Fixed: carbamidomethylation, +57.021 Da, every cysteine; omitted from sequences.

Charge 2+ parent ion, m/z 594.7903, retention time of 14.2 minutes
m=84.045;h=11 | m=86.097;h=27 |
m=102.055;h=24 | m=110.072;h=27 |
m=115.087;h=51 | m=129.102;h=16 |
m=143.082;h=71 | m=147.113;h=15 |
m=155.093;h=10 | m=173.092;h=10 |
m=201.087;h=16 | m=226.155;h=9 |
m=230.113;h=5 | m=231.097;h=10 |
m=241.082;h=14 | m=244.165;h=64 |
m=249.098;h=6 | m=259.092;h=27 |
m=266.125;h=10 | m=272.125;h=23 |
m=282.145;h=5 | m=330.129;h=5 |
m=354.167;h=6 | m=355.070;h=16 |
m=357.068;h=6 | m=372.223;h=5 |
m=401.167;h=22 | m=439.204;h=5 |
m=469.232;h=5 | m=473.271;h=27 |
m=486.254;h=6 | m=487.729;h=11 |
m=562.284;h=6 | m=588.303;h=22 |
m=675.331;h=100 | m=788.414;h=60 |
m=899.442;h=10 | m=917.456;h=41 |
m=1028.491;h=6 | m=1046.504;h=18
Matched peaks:
ion	m/z
y1 +K	147.11
y2 +P	244.17
y3 +Q	372.22
y4 +T	473.27
y5 +D	588.30
y6 +S	675.33
y7 +L	788.41
y8 +E	917.46
y9 +E	1046.50
b2 +AA	143.08
b3 +E	272.13
b4 +E	401.17
y1-H2O	129.10
y2-H2O	226.16
y8-H2O	899.44
y9-H2O	1028.49
a2	115.09
int(AE-CO)	173.09
int(AE)	201.09
int(TQ)	230.11
int(EE-CO)	231.10
int(EE-H2O)	241.08
int(EE)	259.09
int(AEE)	330.13
immonium E-H2O	84.05
immonium L/I	86.10
immonium E	102.06
Assignment: AAEELSDTQPK (99%)
PTMs: none | Elemental formula: C49H81N13O21 | Precursor mass error: -0.8 ppm | Bond coverage: 9 of 10 | Residues whose order the peaks leave open: none

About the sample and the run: Sample conditions: material: salivary glands (mature females); extract: soluble protein, trypsin digest. Proteolytic enzyme: trypsin. The instrument in this experiment was Q Exactive Plus.